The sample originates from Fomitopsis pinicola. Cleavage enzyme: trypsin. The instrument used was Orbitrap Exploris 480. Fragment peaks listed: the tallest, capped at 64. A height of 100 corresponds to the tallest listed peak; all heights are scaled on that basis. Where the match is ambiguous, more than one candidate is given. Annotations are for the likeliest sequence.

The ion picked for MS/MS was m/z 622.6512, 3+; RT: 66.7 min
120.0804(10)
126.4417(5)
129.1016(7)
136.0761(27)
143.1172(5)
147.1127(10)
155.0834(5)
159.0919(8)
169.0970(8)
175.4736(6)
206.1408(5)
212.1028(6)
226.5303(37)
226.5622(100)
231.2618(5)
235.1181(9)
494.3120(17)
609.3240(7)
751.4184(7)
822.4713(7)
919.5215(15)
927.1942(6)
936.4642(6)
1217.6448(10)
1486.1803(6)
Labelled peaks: y1-H2O (129.1016), immonium Y (136.0761), y1 (147.1127), immonium W (159.0919), internal PGG (212.1028), y4 (494.3120), y12++ (609.3240), y6 (751.4184), y7 (822.4713), y8 (919.5215), y12 (1217.6448)
Interpretation: YGPSLMPGGSPAAWPHIK
Confidence: very likely, 90%
Modifications: none | Chemical formula: C87H128N22O22S | Precursor error: +1.3 ppm | Share of listed intensity explained: 36% | Backbone bonds with an ion: 6 of 17 | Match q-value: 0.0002 | Order not fixed by the main ion series: Y1-M6, P7-S10, A13-W14, P15-I17